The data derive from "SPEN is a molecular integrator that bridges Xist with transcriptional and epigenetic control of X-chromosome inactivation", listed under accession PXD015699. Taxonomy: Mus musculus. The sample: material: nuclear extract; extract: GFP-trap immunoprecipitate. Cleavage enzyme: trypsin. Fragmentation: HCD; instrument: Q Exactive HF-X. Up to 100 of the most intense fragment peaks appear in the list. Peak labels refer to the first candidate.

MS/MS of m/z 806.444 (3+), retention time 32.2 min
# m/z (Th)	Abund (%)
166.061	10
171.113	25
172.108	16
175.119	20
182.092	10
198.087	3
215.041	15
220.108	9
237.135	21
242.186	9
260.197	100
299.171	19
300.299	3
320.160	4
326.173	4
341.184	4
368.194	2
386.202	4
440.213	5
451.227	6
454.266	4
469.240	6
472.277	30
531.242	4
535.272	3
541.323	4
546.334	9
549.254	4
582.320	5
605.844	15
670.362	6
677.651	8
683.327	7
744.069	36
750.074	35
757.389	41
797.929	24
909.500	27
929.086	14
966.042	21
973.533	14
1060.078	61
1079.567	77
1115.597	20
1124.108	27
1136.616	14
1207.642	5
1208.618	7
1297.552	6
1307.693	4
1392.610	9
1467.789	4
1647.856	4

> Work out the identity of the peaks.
{"260.197": "y2", "472.277": "y4", "541.323": "y9²⁺", "605.844": "y10²⁺", "670.362": "y11²⁺", "909.500": "y15²⁺", "966.042": "y16²⁺", "1060.078": "y18²⁺", "1124.108": "y19²⁺", "171.113": "b2", "299.171": "b3", "386.202": "b4", "1207.642": "b11", "973.533": "b17²⁺", "1079.567": "b19²⁺", "242.186": "y2-H2O", "454.266": "y4-H2O", "1115.597": "y19-NH3²⁺", "368.194": "b4-H2O", "469.240": "b5-H2O", "582.320": "b6-H2O", "237.135": "HV internal", "326.173": "PDL internal"}

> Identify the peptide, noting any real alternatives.
AVQSTINHVKEERPEKVPDLK - confident, 98%

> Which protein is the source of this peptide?
E3 SUMO-protein ligase NSE2 (Nsmce2, Q91VT1), residues 81 to 101.

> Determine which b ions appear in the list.
b2, b3, b4, b11, b17 and b19.